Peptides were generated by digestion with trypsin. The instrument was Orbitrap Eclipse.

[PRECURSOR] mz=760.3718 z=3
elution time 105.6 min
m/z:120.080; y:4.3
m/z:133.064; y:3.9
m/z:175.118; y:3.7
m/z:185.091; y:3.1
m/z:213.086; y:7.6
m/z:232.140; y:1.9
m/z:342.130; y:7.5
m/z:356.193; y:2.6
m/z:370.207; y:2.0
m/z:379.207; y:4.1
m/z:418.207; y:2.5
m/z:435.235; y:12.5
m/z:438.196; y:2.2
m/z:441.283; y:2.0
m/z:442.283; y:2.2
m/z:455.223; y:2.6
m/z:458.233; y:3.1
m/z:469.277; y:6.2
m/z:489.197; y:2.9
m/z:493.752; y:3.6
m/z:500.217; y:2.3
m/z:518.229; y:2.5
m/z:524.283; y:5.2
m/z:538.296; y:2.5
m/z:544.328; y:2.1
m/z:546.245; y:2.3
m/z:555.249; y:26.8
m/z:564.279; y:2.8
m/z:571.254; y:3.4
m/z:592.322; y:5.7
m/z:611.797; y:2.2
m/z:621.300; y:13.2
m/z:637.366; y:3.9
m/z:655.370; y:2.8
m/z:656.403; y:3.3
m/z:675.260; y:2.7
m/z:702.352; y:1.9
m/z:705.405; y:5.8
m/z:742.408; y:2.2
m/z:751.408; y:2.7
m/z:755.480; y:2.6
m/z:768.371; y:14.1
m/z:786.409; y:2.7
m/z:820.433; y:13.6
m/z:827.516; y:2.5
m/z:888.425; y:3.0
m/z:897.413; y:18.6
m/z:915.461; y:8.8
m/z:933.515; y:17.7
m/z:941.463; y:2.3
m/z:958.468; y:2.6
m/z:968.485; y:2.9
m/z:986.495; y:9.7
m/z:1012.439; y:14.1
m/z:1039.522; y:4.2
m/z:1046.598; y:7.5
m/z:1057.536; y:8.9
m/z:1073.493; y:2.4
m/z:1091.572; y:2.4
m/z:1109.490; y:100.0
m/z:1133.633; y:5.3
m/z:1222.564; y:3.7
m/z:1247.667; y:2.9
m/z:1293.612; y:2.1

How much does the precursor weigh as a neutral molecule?
By the relation M = (m/z − 1.00728) × 3, M is 2278.094 Da.

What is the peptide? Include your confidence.
VGQALSVMEAAIPDEFGEPYR (99%)

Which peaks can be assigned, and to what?
y(1): 175.118
y(3): 435.235
y(4): 564.279
y(5): 621.300
y(6): 768.371
y(7): 897.413
y(8): 1012.439
y(9): 1109.490
y(9)(2+): 555.249
y(10): 1222.564
y(10)(2+): 611.797
y(11): 1293.612
b(4): 356.193
b(5): 469.277
b(7): 655.370
b(8): 786.409
b(9): 915.461
b(10): 986.495
b(11): 1057.536
y(3)-17: 418.207
y(9)-18(2+): 546.245
b(6)-18: 538.296
b(7)-18: 637.366
b(10)-18: 968.485
b(11)-18: 1039.522
a(5): 441.283
int. PD-28: 185.091
int. PD: 213.086
int. PDE: 342.130
int. GQAL: 370.207
int. PDEF: 489.197
int. PDEFGE: 675.260
F immonium: 120.080
Likely co-fragmented peptide: LGTNSLLDINVFGR (2+), giving y(2) 232.140, y(3) 379.207, y(5) 592.322, y(6) 705.405, y(7) 820.433, y(8) 933.515, y(9) 1046.598, y(10) 1133.633, y(11) 1247.667